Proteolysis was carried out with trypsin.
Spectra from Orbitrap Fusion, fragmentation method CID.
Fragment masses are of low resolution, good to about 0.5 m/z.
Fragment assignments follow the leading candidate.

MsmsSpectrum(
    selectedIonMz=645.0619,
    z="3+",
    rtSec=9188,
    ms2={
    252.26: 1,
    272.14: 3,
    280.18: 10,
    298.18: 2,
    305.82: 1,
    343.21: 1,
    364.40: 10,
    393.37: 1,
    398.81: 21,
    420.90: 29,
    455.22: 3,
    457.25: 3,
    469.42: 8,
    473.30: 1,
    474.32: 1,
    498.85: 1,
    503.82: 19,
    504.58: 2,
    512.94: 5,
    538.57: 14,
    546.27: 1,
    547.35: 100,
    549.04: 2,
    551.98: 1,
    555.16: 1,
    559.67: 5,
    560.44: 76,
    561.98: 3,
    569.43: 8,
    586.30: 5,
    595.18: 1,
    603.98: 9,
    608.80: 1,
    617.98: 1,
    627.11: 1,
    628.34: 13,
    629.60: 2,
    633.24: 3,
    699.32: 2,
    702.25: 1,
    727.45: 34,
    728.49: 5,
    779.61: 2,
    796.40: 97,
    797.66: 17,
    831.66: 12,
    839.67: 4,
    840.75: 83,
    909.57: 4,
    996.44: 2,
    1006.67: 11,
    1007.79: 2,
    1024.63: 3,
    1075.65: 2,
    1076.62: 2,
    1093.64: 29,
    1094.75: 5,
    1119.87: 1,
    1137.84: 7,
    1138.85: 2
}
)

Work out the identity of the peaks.
272.14: y2
364.40: b5^2+
398.81: y7^2+
420.90: b6^2+
455.22: y8^2+
457.25: y4
469.42: b7^2+
503.82: b8-H2O^2+
512.94: b8^2+
538.57: y10-H2O^2+
547.35: y10^2+
560.44: b9-H2O^2+
586.30: y5
603.98: y11^2+
628.34: b4
699.32: y6
727.45: b5
728.49: b5 M+1
796.40: y7
831.66: b14^2+
840.75: b6
909.57: y8
996.44: y9
1006.67: b8-H2O
1007.79: b8-H2O M+1
1024.63: b8
1075.65: y10-H2O
1076.62: y10-H2O M+1
1093.64: y10
1094.75: y10 M+1
1137.84: b9
1138.85: b9 M+1

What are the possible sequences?
1. [+229.1629]-ILTAVLPSLPIENAPR (99%)

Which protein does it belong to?
E3 ubiquitin-protein ligase HERC2 (PAPYR_6903, A0ABQ8UH86), residues 1458 to 1473.